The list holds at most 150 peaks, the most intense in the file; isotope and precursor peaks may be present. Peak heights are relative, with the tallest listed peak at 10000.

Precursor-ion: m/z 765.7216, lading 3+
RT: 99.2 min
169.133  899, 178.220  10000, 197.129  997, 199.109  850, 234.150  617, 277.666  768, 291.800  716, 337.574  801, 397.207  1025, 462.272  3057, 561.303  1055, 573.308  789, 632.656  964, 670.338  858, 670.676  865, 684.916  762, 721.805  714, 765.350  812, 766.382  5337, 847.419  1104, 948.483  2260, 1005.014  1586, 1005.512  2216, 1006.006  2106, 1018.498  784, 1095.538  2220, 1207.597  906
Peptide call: (ac)-MIPVAEFK(gg)QFTEQQPAFK
Estimated confidence: highly likely
Modifications: acetylation on the N-terminus and a diglycine remnant of ubiquitin on K8 | Elemental formula: C106H159N25O30S | Calculated mass: 2294.1405 Da | Precursor error: +1.1 ppm | Share of listed intensity explained: 36% | Bonds covered: 5 of 17 | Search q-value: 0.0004 | From protein: Volume-regulated anion channel subunit LRRC8E (LRRC8E, Q6NSJ5) | Organism: Homo sapiens | Neutral mass: 2294.143 Da | Residues the ladder does not order: M1-I2, P3-Q9, E12-Q14, P15-K18
Labelled peaks:
internal-PVAE	397.207
y4	462.272
y5-NH3	573.308
y7	847.419
y8	948.483
y16++	1005.014
y16++ M+1	1005.512
y16++ M+2	1006.006
y9	1095.538

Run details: The analysed material came from Homo sapiens. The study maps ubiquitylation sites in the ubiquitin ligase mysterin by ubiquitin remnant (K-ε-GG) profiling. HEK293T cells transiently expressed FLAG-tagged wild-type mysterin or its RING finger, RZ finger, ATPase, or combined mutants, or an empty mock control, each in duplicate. Sample details: strain: HEK293T; material: cells; genotype: mysterin RING finger mutant (H4014N) overexpression; extract: K-ε-GG ubiquitin remnant peptide enrichment. The proteins underwent trypsin digestion. Mass spectrometer Orbitrap Fusion Lumos, fragmentation HCD.